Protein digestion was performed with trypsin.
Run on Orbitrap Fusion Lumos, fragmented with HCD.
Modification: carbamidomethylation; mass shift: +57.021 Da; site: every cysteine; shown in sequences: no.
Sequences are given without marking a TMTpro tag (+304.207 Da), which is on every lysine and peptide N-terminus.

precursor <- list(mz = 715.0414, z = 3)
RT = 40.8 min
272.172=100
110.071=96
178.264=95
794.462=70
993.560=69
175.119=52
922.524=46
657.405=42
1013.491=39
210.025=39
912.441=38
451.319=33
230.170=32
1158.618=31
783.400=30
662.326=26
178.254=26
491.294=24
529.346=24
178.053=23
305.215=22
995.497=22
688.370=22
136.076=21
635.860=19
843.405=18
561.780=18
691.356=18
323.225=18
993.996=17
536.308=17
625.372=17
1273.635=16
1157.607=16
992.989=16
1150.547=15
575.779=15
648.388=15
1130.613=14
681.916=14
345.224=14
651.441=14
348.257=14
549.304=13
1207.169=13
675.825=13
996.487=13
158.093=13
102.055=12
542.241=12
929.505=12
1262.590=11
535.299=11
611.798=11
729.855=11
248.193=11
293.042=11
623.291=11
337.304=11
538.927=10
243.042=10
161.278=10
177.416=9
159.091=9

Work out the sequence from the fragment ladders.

Precursor: m/z 715.0414; charge: 3+; neutral mass: 2142.102 Da.

y series read C-terminus first; origin at water plus a proton (19.018):
y1 175.119: +156.101 = R
y3 345.224: +170.105 = a gap that could be A + V, or G + L/I
y5 529.346: +184.122 = a gap that could be A + L/I
y6 657.405: +128.059 = Q
y7 794.462: +137.057 = H
y8 922.524: +128.062 = Q
y9 993.560: +71.036 = A
y10 1130.613: +137.053 = H
From the end of the y ladder to the whole peptide (MH+): 1012.50 = a gap (residues unknown)

The b ions, taken from the N-terminus, build up from a proton (1.007):
b1 491.294: +490.287 = W with the terminal +304.21
b3 783.400: +292.106 = a gap that could be E + Y
b4 912.441: +129.041 = E
b5 1013.491: +101.050 = T
b6 1150.547: +137.056 = H

Sequence with mass gaps: W<gap 292.106>ETHAQHQ<gap 184.122><gap 170.105>R.

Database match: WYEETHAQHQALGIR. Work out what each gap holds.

YE accounts for the 292.106 gap (calc. 292.106).
AL accounts for the 184.122 gap (calc. 184.121).
GI accounts for the 170.105 gap (calc. 170.106).
Whole peptide: calculated 2142.093 Da, measured 2142.102.

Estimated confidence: 99%
Explained peaks:
m/z 175.119: y1
m/z 345.224: y3
m/z 529.346: y5
m/z 657.405: y6
m/z 794.462: y7
m/z 922.524: y8
m/z 993.560: y9
m/z 1130.613: y10
m/z 491.294: b1
m/z 783.400: b3
m/z 912.441: b4
m/z 1013.491: b5
m/z 1150.547: b6
m/z 575.779: b6^2+
m/z 843.405: b11^2+
m/z 158.093: y1-NH3
m/z 102.055: imm(E)
m/z 110.071: imm(H)
m/z 136.076: imm(Y)
m/z 159.091: imm(W)
m/z 305.215: cleaved tag